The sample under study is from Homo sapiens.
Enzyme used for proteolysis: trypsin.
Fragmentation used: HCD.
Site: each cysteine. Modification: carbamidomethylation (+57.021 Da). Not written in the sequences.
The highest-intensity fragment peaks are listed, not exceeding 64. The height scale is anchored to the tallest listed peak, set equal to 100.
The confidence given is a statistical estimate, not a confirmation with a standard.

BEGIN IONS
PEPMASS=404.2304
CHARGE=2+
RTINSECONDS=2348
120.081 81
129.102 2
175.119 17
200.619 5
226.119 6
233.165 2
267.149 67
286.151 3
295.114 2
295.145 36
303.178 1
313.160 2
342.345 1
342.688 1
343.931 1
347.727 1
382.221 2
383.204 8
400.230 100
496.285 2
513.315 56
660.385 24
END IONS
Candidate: FFIPQR (confidence 99%)
Share of listed intensity explained: 96%; Bond coverage: 5 of 5; Source protein: 17-beta-hydroxysteroid dehydrogenase 13 (HSD17B13, Q7Z5P4); Protein's organism: Homo sapiens; Residues whose order the peaks leave open: none
Assignments:
- immonium F, 120.081
- y(1), 175.119
- internal PQ, 226.119
- a(2), 267.149
- y(2)-NH3, 286.151
- b(2), 295.145
- y(2), 303.178
- y(3)-H2O, 382.221
- y(3)-NH3, 383.204
- y(3), 400.230
- y(4)-NH3, 496.285
- y(4), 513.315
- y(5), 660.385